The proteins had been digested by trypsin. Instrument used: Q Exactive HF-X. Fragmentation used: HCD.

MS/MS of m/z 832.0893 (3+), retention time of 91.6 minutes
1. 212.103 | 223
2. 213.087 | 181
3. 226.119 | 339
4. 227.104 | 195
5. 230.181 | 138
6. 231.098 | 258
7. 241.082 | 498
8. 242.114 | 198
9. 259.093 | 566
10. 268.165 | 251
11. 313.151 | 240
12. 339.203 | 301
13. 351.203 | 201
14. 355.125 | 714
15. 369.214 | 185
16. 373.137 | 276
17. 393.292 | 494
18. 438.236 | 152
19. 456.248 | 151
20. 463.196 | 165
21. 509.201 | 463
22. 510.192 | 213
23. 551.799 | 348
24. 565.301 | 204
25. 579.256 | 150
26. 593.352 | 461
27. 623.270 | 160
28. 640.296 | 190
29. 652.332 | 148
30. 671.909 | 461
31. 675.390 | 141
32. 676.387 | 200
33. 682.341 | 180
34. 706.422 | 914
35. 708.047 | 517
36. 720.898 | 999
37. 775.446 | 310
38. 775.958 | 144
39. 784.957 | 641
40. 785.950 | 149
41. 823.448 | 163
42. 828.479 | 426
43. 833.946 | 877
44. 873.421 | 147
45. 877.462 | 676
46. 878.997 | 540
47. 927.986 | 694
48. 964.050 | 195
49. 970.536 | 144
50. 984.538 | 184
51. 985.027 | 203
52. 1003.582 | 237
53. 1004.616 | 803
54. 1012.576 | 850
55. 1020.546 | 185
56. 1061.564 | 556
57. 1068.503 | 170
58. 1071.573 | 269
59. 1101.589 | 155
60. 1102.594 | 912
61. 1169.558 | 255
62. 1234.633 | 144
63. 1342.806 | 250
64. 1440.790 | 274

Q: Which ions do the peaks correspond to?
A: internal NP 212.10, internal PQ 226.12, internal PE 227.10, internal PK[+4.0251] 230.18, a2 231.10, b2-H2O 241.08, b2 259.09, internal PGL 268.17, internal PQL 339.20, b3-H2O 355.13, internal PGLT 369.21, b3 373.14, y3 393.29, internal PGLTS 456.25, b5-H2O 509.20, y9^2 551.80, internal PEPQL 565.30, b6-NH3 623.27, b6 640.30, y12-H3PO4^2 671.91, y6 706.42, y19^3 708.05, y12^2 720.90, y7-H3PO4 775.45, y14-H3PO4^2 784.96, y15-H3PO4^2 828.48, y14^2 833.95, y7 873.42, y15^2 877.46, y16-H3PO4^2 879.00, y16^2 927.99, y18-H3PO4^2 964.05, y17^2 984.54, y9-H3PO4 1004.62, y19-H3PO4^2 1012.58, y19^2 1061.56, y9 1102.59, y12-H3PO4 1342.81, y12 1440.79

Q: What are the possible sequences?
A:
* EENPGLTSPEPQLPK[+4.0251]S[+79.9663]PTDLVR[+6.0201] 99%